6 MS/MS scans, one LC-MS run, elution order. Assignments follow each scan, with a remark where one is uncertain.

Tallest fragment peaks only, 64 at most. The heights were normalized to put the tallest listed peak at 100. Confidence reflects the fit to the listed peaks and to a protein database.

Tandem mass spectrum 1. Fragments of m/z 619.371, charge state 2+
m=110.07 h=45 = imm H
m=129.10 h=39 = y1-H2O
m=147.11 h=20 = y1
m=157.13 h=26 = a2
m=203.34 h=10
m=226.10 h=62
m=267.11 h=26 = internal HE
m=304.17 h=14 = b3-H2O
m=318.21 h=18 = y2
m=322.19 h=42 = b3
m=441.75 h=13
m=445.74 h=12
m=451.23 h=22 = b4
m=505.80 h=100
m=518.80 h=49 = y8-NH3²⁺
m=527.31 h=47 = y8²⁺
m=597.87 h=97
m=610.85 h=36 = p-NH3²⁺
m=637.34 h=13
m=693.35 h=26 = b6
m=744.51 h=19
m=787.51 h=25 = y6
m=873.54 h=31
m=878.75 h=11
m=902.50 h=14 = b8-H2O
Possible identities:
- AIHELEKVK(+43.01)K (85%)
- something unlisted (15%)
PTMs: carbamylation on K9
Formula: C55H96N16O16
Bond coverage: 6 of 9
Precursor neutral mass: 1236.727 Da
Residues whose order the peaks leave open: A1-I2, L5-E6, K7-V8

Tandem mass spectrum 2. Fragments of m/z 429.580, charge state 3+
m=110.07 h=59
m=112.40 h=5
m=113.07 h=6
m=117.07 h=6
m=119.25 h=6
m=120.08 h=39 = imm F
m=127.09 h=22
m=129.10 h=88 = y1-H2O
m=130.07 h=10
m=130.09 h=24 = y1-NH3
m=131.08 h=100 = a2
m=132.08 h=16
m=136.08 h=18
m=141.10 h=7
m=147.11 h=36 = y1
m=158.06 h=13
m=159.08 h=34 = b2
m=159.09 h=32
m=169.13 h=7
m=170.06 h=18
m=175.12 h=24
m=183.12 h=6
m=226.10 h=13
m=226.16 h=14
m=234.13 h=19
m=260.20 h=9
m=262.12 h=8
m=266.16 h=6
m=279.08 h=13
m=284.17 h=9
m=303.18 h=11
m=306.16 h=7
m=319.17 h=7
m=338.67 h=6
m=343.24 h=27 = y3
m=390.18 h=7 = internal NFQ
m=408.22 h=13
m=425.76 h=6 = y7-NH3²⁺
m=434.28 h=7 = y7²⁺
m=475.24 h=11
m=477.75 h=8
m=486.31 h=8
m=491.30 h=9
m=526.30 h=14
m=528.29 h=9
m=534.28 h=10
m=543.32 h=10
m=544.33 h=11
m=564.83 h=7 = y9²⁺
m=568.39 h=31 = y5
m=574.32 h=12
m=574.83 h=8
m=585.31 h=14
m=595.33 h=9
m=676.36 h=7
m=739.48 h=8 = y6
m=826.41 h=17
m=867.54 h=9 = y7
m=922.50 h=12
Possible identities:
- SANFQK(+43.01)PKPVK (85%)
- something unlisted (15%)
PTMs: carbamylation on K6
Formula: C58H95N17O16
Bond coverage: 6 of 10
Precursor neutral mass: 1285.718 Da
Residues whose order the peaks leave open: S1-A2, N3-F4, P7-K8, P9-V10

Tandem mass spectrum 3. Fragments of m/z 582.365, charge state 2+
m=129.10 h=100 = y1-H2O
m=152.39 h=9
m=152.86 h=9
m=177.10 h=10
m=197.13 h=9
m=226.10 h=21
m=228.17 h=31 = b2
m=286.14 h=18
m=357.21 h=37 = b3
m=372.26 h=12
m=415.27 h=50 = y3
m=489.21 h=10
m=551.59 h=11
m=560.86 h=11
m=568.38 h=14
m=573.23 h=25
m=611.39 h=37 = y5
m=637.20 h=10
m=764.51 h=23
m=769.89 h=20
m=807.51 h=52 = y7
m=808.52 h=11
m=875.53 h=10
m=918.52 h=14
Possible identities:
- VKEPVPVPK(+43.01)K (40%)
- something unlisted (60%)
Precursor neutral mass: 1162.715 Da

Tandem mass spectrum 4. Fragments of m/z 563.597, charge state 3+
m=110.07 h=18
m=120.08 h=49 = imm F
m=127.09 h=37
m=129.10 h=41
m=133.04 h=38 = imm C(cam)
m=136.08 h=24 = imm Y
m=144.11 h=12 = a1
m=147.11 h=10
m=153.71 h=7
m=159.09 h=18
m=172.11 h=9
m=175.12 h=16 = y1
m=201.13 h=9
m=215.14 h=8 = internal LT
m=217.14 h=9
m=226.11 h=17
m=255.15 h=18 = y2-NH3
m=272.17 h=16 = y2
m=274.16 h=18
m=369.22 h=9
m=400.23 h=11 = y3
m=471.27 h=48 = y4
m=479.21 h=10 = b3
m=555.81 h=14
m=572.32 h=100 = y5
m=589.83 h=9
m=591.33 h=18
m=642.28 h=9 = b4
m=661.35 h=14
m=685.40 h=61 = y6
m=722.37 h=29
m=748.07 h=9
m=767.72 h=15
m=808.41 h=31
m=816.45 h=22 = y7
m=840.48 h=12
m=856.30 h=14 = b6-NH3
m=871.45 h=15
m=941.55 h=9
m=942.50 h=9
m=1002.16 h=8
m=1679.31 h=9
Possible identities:
- K(+43.01)C(+57.02)FYAC(+57.02)MLTAQPR (60%)
- (+43.01)-KC(+57.02)FYAC(+57.02)MLTAQPR (25%)
The site of the modification is ambiguous.
Precursor neutral mass: 1687.769 Da

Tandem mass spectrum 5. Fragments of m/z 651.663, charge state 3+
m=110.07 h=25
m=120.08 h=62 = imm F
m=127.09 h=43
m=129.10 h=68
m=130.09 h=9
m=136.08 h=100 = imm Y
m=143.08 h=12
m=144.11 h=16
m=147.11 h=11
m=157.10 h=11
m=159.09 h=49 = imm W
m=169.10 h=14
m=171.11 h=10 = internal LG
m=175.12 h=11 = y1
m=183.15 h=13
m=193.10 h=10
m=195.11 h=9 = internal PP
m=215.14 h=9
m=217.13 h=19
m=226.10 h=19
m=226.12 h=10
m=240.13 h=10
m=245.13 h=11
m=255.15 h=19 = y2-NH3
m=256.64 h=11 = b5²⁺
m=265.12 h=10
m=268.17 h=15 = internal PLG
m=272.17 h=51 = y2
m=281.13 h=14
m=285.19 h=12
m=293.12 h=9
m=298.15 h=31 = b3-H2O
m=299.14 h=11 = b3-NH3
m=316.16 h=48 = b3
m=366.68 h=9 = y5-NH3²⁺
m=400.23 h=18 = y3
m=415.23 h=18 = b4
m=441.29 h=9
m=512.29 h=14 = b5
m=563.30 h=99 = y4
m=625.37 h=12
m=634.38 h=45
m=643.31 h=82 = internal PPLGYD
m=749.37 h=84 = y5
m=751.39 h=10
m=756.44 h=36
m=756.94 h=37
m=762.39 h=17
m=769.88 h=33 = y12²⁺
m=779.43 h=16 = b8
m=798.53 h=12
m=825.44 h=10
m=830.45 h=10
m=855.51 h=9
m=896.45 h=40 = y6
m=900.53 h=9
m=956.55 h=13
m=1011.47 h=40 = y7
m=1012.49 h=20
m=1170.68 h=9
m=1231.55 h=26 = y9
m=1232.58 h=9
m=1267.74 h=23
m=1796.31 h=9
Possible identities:
- GSK(+43.01)VPPLGYDFWYQPR (60%)
- (+43.01)-GSKVPPLGYDFWYQPR (30%)
The site of the modification is ambiguous.
Precursor neutral mass: 1951.967 Da

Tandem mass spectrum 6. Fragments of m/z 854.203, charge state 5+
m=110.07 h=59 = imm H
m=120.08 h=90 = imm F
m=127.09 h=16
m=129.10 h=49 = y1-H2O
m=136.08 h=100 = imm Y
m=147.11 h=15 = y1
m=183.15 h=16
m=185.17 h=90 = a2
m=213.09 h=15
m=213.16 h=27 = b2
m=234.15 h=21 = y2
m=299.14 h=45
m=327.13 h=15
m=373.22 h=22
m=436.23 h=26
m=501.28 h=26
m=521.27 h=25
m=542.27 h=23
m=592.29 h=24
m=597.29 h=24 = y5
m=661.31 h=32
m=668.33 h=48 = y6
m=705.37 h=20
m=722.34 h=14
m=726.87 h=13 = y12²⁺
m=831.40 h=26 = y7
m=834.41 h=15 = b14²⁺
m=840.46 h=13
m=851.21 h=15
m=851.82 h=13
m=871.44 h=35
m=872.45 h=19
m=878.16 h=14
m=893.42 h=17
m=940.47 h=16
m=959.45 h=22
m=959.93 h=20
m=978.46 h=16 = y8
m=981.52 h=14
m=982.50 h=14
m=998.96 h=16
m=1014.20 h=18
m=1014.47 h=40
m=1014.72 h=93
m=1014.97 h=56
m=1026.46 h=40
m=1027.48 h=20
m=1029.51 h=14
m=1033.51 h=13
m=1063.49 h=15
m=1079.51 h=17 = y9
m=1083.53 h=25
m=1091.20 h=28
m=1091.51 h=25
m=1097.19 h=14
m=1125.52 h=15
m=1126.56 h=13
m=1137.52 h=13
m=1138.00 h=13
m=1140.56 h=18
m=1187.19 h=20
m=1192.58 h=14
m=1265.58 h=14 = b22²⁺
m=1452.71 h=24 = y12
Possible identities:
- VIGYFKSEDSEHFKAFEDAAEEFHPYITFYATFDSK selected as M+1 (90%)
PTMs: none
Formula: C201H273N43O61
Bond coverage: 11 of 35
Precursor neutral mass: 4265.979 Da (M+1 peak)
Residues whose order the peaks leave open: V1-I2, G3-K14, A15-E22, F23-H24, P25-I27, T32-D34

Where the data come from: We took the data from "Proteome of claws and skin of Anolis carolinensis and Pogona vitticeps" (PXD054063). Species listed for the study: Anolis carolinensis and Pogona vitticeps. Enzyme: trypsin. Fragment spectra were generated by HCD and measured on Orbitrap Exploris 480.